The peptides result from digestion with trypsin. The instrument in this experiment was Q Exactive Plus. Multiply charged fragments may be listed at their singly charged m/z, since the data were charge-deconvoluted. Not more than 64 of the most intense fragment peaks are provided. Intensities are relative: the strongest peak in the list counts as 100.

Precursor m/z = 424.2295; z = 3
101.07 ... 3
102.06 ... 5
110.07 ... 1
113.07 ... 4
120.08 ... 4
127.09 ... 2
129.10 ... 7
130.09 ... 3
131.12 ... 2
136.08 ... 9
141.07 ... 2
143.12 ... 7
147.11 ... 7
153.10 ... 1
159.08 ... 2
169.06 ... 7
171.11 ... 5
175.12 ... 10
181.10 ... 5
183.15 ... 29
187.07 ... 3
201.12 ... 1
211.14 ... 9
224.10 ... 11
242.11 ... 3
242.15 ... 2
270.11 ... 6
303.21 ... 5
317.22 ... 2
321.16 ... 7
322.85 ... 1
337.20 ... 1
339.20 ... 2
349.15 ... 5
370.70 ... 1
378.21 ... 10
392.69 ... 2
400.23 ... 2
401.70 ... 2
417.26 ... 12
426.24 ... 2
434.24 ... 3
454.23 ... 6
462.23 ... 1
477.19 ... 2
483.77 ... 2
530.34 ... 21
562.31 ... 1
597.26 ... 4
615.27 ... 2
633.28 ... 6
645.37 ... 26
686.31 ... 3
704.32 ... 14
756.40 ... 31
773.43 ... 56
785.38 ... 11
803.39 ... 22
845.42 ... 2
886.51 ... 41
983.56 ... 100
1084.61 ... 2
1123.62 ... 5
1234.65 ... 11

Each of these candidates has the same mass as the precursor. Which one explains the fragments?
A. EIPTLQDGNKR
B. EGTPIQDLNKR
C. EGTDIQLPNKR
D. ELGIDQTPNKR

Answer B: EGTPIQDLNKR. Matches among the b and y ions: 3 for A, 10 for B, 6 for C and 3 for D.

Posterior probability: 99%
Fragment assignments: y1 (175.12) | y2 (303.21) | y3 (417.26) | y4 (530.34) | y5 (645.37) | y6 (773.43) | y7 (886.51) | y8 (983.56) | y9 (1084.61) | b2 (187.07) | y3-NH3 (400.23) | y6-NH3 (756.40) | y6-H2O²⁺ (378.21) | y8-NH3²⁺ (483.77) | y10-H2O (1123.62) | y10-H2O²⁺ (562.31) | b2-H2O (169.06) | b3-H2O (270.11) | a1 (102.06) | a2 (159.08) | int PI-CO (183.15) | int PI (211.14) | int IQ (242.15) | int PIQ (339.20) | int PIQD (454.23) | Imm-Q (101.07)